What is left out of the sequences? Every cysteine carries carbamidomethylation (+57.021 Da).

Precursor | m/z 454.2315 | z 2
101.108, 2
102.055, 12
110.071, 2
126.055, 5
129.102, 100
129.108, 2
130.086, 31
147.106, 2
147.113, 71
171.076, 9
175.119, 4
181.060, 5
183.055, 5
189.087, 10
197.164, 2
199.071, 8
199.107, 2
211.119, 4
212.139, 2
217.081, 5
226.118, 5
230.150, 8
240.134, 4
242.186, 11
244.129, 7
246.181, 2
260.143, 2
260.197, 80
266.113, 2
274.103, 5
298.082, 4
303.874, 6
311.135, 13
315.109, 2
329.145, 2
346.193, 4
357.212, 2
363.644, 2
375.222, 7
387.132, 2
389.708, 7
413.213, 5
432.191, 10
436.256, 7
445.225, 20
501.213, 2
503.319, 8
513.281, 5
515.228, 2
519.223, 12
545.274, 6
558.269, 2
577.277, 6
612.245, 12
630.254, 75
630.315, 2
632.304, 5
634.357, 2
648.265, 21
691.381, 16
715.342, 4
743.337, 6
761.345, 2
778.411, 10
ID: ESGMKDIK
Confidence: 99%
Error: +0.4 ppm
Backbone bonds with an ion: 7 of 7
Protein: EMILIN-2 (EMILIN2, Q9BXX0)
Protein's organism: Homo sapiens
Observed mass: 906.448 Da
Annotation: immonium K (101.108), a1+ (102.055), y1-H2O+ (129.102), y1-NH3+ (130.086), y1+ (147.113), a2+ (189.087), b2-H2O+ (199.071), b2+ (217.081), y2-H2O+ (242.186), int. KD (244.129), int. MK (260.143), y2+ (260.197), b3+ (274.103), y6++ (346.193), y3-H2O+ (357.212), y3+ (375.222), b4-H2O+ (387.132), y7++ (389.708), int. GMKD (432.191), precursor-H2O++ (445.225), y4+ (503.319), b5-H2O+ (515.228), b6-H2O+ (630.254), y5+ (634.357), b6+ (648.265), y6+ (691.381), b7-H2O+ (743.337), b7+ (761.345), y7+ (778.411)

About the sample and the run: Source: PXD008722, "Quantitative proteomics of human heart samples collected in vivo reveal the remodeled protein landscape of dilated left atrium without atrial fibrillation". Derived from Homo sapiens. Conditions of this sample: material: right atrium biopsy; clinical group: mitral valve regurgitation; fraction: 6. Cleavage enzyme: trypsin. The spectra come from Q Exactive, and fragmentation was by HCD.